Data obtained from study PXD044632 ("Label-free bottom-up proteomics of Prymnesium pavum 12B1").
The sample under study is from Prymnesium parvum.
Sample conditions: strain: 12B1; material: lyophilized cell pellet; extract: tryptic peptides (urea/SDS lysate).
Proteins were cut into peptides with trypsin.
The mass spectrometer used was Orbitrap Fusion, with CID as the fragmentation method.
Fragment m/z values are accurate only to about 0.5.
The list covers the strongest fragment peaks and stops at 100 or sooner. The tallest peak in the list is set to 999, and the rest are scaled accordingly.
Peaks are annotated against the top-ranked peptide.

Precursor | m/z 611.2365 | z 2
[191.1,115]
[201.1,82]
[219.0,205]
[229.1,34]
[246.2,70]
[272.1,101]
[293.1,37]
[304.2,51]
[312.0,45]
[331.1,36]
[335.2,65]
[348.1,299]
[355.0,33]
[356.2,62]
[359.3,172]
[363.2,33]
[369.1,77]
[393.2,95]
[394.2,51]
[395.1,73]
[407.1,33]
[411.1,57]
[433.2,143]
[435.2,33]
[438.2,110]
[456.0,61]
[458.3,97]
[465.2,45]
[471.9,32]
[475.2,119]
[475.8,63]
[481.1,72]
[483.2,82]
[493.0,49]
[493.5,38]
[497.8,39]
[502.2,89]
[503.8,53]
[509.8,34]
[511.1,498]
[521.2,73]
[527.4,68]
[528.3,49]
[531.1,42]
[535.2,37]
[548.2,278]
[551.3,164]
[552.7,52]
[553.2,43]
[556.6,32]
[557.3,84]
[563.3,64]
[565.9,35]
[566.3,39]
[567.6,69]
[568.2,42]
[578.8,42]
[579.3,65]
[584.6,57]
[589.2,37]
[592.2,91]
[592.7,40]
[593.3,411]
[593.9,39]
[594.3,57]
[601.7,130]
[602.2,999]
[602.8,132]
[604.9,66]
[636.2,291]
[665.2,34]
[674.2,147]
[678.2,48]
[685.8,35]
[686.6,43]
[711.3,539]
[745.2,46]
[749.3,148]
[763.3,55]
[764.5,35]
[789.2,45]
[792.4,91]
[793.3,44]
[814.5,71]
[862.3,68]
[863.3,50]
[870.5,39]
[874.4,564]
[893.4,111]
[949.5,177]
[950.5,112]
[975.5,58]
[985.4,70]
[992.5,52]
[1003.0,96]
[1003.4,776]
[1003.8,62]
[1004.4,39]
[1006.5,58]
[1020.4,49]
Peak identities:
- 191.1: a2
- 201.1: b2-H2O
- 219.0: b2
- 304.2: y2
- 348.1: b3
- 433.2: y3
- 438.2: y6²⁺
- 483.2: a4
- 502.2: y7²⁺
- 511.1: b4
- 548.2: y4
- 602.2: parent-H2O²⁺
- 674.2: b5
- 711.3: y5
- 789.2: b6
- 874.4: y6
- 985.4: y7-H2O
- 1003.4: y7
Interpretation: SMEYYDEER - 0.99
Modified residues: none
Molecular formula: C51H72N12O21S
Share of listed intensity explained: 47%
Bonds covered: 6 of 8
Species: Prymnesium parvum
Neutral mass: 1220.458 Da
Order not fixed by the main ion series: S1-M2, E8-R9